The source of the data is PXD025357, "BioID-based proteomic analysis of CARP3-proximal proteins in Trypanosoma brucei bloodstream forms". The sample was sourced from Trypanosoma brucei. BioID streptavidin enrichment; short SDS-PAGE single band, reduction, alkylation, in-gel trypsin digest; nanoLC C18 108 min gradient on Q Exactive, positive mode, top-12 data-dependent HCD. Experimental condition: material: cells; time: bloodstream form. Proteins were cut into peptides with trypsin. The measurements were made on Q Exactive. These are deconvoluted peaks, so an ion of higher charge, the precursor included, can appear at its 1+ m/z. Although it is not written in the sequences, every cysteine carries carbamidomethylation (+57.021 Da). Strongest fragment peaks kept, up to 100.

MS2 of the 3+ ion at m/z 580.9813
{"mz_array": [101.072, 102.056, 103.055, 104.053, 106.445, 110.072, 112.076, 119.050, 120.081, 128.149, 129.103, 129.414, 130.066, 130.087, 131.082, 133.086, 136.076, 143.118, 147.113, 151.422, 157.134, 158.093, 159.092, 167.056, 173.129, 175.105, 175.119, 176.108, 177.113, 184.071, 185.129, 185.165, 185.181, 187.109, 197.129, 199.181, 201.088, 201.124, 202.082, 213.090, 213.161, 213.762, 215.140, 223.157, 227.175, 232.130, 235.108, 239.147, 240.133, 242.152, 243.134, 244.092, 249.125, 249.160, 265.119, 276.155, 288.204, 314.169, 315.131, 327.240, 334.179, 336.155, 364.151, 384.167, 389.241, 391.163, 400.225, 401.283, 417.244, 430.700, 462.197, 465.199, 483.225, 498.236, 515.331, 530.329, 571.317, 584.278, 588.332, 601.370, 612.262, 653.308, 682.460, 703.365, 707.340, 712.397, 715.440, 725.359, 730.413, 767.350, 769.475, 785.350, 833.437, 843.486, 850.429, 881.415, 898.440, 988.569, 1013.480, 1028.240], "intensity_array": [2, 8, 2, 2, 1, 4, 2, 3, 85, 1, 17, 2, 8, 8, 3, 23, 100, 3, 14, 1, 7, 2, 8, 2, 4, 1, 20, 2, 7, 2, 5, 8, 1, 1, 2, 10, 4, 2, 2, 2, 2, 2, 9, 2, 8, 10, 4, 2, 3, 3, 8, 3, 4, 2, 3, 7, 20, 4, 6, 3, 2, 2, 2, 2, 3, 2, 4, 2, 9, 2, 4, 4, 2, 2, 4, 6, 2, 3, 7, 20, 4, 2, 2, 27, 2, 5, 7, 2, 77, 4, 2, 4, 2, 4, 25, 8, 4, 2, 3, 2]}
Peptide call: SPVWNSNLIEALELR, probability 99%
Modified residues: none; Precursor mass error: +0.8 ppm; Intensity explained: 28%; Backbone bonds with an ion: 9 of 14; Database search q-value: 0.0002; Source protein: Succinate dehydrogenase [ubiquinone] flavoprotein subunit, mitochondrial (Tb08.30K1.380, Q57TV5); Residues the ladder does not order: S1-N5, S6-N7
Assignments: 175.119: y1+ +R; 288.204: y2+ +L; 417.244: y3+ +E; 530.329: y4+ +L; 601.370: y5+ +A; 730.413: y6+ +E; 843.486: y7+ +I; 584.278: b5+; 785.350: b7+ +SN; 898.440: b8+ +L; 158.093: y1-NH3+; 400.225: y3-NH3+; 712.397: y6-H2O+; 653.308: b6-H2O+; 767.350: b7-H2O+; 881.415: b8-NH3+; 314.169: internal IEA; 102.056: immonium E; 159.092: immonium W